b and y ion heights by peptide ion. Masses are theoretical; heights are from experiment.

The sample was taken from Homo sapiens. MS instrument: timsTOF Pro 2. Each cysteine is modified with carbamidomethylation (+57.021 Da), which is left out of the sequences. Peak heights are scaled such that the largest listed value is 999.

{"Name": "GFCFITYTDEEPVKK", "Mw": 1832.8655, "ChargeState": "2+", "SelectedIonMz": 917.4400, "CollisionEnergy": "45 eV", "peak_mz": [275.208,365.128,471.329,512.196,600.372,625.280,726.328,729.414,844.441,889.391,945.489,1105.466,1108.552,1209.600,1322.684,1469.752], "height": [576,440,480,497,395,384,435,361,282,451,469,390,999,649,435,260], "assignment": ["y2","b3","y4","b4","y5","b5","b6","y6","y7","b7","y8","b9","y9","y10","y11","y12"]}

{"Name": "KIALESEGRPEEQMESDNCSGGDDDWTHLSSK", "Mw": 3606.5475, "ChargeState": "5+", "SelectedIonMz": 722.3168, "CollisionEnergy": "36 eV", "peak_mz": [321.177,426.307,434.261,487.241,492.777,544.754,555.350,571.320,602.267,605.825,630.778,659.289,670.346,672.367,702.805,734.376,771.425,782.820,799.896,839.842,858.447,864.417,940.871,965.447,973.474,984.547,1005.393,1022.468,1088.501,1203.528,1260.534,1260.549,1317.571], "height": [246,500,466,633,504,500,275,316,362,383,354,920,999,974,375,266,391,308,612,312,233,533,537,400,320,495,308,233,341,241,275,200,154], "assignment": ["y3","b4","y4","y8²⁺","b9²⁺","y9²⁺","b5","y5","y10²⁺","b11²⁺","y11²⁺","y12²⁺","b12²⁺","y6","y13²⁺","b13²⁺","b7","y14²⁺","b14²⁺","y15²⁺","y7","b15²⁺","y17²⁺","b17²⁺","y8","b9","y18²⁺","b18²⁺","y9","y10","b23²⁺","y11","y12"]}

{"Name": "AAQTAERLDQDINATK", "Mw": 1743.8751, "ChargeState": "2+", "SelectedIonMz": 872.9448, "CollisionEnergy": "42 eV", "peak_mz": [319.198,443.225,546.325,661.352,841.453,956.480,1199.565,1312.649,1497.729], "height": [454,858,723,325,999,325,116,638,233], "assignment": ["y3","b5","y5","y6","b8","b9","b11","b12","b14"]}

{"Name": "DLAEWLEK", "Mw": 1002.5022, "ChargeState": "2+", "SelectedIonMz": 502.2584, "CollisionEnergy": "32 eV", "peak_mz": [229.118,276.155,300.155,389.239,429.198,575.319,615.277,704.361,775.398,888.483], "height": [250,466,196,223,152,257,371,999,672,209], "assignment": ["b2","y2","b3","y3","b4","y4","b5","y5","y6","y7"]}

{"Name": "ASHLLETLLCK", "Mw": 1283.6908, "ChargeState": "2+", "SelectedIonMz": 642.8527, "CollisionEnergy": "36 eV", "peak_mz": [296.135,409.219,420.228,522.303,533.312,634.359,651.346,752.394,763.402,876.486,978.562,989.570,1138.593], "height": [988,999,547,694,631,810,610,547,831,810,326,442,641], "assignment": ["b3","b4","y3","b5","y4","y5","b6","b7","y6","y7","b9","y8","b10"]}

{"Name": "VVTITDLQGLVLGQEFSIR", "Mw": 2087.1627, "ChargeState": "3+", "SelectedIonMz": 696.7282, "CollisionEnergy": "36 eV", "peak_mz": [413.276,629.350,779.405,836.426,870.493,927.515,949.510,1040.599,1218.684], "height": [999,277,108,722,566,867,674,614,457], "assignment": ["b4","b6","y6","y7","b8","b9","y8","b10","y11"]}

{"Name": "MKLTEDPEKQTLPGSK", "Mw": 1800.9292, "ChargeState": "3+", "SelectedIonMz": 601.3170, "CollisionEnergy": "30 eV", "peak_mz": [260.143,291.166,373.227,388.219,429.756,501.303,542.803,600.317,600.800,602.351,651.324,664.838,707.866,715.362,718.344,730.409,771.904,784.903,835.952,858.504,944.439,1072.534,1084.600,1301.641], "height": [486,312,305,432,301,247,999,305,328,193,347,340,247,393,336,363,393,35,359,301,266,189,181,193], "assignment": ["b2","y3","b3","y4","y8²⁺","y5","y10²⁺","y11²⁺","b10²⁺","y6","b11²⁺","y12²⁺","b12²⁺","y13²⁺","b6","y7","y14²⁺","b14²⁺","y15²⁺","y8","b8","b9","y10","b11"]}

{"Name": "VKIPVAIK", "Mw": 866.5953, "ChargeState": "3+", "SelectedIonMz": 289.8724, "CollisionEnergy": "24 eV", "peak_mz": [228.171,260.197,331.234,341.255,438.307,640.439], "height": [999,85,599,507,430,69], "assignment": ["b2","y2","y3","b3","b4","y6"]}

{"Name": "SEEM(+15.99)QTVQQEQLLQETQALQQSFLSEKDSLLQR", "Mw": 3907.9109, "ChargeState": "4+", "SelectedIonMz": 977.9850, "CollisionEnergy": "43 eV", "peak_mz": [303.178,493.160,538.291,616.378,621.218,668.367,711.883,722.266,731.405,775.912,821.335,839.942,859.500,896.484,932.002,949.393,988.542,996.031,1046.555,1075.574,1077.452,1111.077,1175.106,1188.658,1206.494,1231.648,1288.190,1334.553,1352.219,1447.637,1550.817], "height": [245,343,330,457,199,464,232,454,206,591,999,255,300,300,287,274,206,349,356,206,131,548,382,124,33,193,317,310,353,65,75], "assignment": ["y2","b4","y9²⁺","y5","b5","y11²⁺","y12²⁺","b6","y6","y13²⁺","b7","y14²⁺","y7","y15²⁺","y16²⁺","b8","y8","y17²⁺","y18²⁺","y9","b9","y19²⁺","y20²⁺","y10","b10","y21²⁺","y22²⁺","b11","y23²⁺","b12","y13"]}

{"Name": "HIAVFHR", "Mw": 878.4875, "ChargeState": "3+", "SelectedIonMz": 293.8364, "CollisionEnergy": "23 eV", "peak_mz": [251.150,312.178,322.187,421.256,459.246,558.315,629.352], "height": [999,813,668,518,584,349,439], "assignment": ["b2","y2","b3","b4","y3","y4","y5"]}

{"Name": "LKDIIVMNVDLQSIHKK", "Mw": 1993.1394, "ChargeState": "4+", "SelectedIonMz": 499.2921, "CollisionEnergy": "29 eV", "peak_mz": [370.724,412.267,470.297,484.780,534.314,583.381,591.336,612.383,682.450,735.405,740.441,813.490,853.525,927.533,968.552], "height": [64,631,999,716,822,652,907,659,361,468,489,290,376,432,248], "assignment": ["y6²⁺","y3","b4","y8²⁺","y9²⁺","b5","y10²⁺","y5","b6","b13²⁺","y6","b7","y7","b8","y8"]}